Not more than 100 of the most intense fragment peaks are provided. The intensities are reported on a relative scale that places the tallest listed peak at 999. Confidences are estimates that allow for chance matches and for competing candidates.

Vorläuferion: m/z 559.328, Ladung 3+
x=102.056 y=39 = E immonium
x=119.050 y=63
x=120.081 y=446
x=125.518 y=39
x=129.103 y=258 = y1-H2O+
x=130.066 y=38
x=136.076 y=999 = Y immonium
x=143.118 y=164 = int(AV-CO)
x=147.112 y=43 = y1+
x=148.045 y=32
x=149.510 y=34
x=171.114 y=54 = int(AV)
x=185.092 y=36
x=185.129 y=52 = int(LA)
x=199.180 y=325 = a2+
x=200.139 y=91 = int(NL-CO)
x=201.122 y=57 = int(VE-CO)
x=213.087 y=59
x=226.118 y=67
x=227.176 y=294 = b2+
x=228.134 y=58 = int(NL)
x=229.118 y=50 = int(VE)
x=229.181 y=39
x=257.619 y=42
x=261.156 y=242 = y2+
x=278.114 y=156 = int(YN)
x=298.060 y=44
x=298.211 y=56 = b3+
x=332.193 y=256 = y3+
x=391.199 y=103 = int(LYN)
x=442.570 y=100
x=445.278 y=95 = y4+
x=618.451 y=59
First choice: ILAVETTLYNLIANK
Estimated probability: 0.90
PTMs: none
Share of listed intensity explained: 76%
From protein: PASTA domain-containing protein (FUT82_09325, A0A0B7GWH7)
Residues the ladder does not order: V4-L11

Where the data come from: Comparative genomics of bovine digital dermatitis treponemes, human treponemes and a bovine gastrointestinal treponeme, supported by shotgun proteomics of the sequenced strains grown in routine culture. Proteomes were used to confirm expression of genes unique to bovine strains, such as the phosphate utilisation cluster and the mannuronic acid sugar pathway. Sample details: material: cell pellet. The peptides result from digestion with trypsin. Measured on Q Exactive.